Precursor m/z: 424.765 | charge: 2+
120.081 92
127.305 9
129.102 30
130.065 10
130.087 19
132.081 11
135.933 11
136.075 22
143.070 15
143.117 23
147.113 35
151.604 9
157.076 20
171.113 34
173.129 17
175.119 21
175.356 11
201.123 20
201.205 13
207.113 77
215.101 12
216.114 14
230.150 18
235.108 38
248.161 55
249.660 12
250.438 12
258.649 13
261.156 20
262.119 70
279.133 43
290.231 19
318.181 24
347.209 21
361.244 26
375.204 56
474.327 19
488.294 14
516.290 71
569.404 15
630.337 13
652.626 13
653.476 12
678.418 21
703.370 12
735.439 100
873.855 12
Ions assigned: 120.08 (Imm-F), 129.10 (y1-H2O), 130.09 (y1-NH3), 143.12 (a2), 147.11 (y1), 171.11 (b2), 230.15 (y2-H2O), 248.16 (y2), 262.12 (internal-GGF), 318.18 (internal-GFL), 347.21 (a4), 361.24 (y3), 375.20 (b4), 474.33 (y4), 678.42 (y6), 735.44 (y7)
Peptide call: LGGFLITK
Probability: 99%
Chemical formula: C41H69N9O10; Calculated mass: 847.5167 Da; Neutral mass: 847.515 Da

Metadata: Enzyme used for proteolysis: trypsin. Instrument = Q Exactive HF; fragmentation = HCD.